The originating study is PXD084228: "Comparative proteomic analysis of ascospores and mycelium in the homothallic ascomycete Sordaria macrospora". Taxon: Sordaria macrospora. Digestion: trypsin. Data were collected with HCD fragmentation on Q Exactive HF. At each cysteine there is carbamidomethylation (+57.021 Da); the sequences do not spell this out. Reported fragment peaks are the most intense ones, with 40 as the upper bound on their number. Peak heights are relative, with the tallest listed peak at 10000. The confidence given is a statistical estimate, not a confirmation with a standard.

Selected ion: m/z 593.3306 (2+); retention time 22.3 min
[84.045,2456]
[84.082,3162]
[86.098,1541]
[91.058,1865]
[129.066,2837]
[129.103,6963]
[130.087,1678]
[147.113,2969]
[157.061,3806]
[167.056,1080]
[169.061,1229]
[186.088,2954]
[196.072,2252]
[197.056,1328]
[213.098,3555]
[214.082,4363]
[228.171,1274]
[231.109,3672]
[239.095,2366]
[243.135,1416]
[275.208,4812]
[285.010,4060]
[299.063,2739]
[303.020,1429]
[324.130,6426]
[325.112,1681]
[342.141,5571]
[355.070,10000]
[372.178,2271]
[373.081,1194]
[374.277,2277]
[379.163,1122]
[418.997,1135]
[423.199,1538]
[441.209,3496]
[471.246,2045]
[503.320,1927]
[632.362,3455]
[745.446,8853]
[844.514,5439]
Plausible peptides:
* [+27.9949]-QGQVLEEVKK (65%)
Annotated peaks: 84.045 is imm E-H2O, 84.082 is imm K-NH3, 86.098 is imm L/I, 129.066 is a1, 129.103 is y1-H2O, 130.087 is y1-NH3, 147.113 is y1, 157.061 is b1, 186.088 is a2, 196.072 is b2-H2O, 197.056 is b2-NH3, 214.082 is b2, 228.171 is internal-VK, 243.135 is internal-LE, 275.208 is y2, 324.130 is b3-H2O, 325.112 is b3-NH3, 342.141 is b3, 372.178 is internal-LEE, 374.277 is y3, 423.199 is b4-H2O, 441.209 is b4, 471.246 is internal-VLEE, 503.320 is y4, 632.362 is y5, 745.446 is y6, 844.514 is y7